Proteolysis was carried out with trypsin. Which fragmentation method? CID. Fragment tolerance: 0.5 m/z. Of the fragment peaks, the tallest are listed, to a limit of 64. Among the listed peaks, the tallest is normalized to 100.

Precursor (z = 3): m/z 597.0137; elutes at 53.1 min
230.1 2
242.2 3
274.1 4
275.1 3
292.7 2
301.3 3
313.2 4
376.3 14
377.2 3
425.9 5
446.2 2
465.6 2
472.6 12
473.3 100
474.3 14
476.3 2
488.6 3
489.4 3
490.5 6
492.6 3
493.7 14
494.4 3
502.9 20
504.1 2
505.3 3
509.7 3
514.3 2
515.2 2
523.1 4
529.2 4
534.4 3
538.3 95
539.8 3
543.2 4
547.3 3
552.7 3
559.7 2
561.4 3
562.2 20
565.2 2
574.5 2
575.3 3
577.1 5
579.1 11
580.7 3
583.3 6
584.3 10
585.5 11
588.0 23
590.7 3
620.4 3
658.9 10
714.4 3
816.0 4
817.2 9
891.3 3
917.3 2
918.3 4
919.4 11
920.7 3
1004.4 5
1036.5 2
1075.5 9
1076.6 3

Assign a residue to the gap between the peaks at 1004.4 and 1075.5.
Peak-to-peak difference 71.1; matches alanine (A), residue mass 71.0.

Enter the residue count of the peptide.
Number of residues: 12.

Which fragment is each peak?
y2	473.3
b8(2+)	538.3
b7(2+)	502.9
y1	376.3
y7(2+) or b7-H2O(2+)	493.7
y2 isotope	474.3
y3-NH3	584.3
b10(2+)	658.9
b8	1075.5
b7	1004.4
b3	561.4
y1 isotope	377.2
y4	714.4
b8 isotope	1076.6
b6	891.3

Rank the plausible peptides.
[TMT6plex]-MSIQDSLALQPK[TMT6plex]
Match confidence: 99%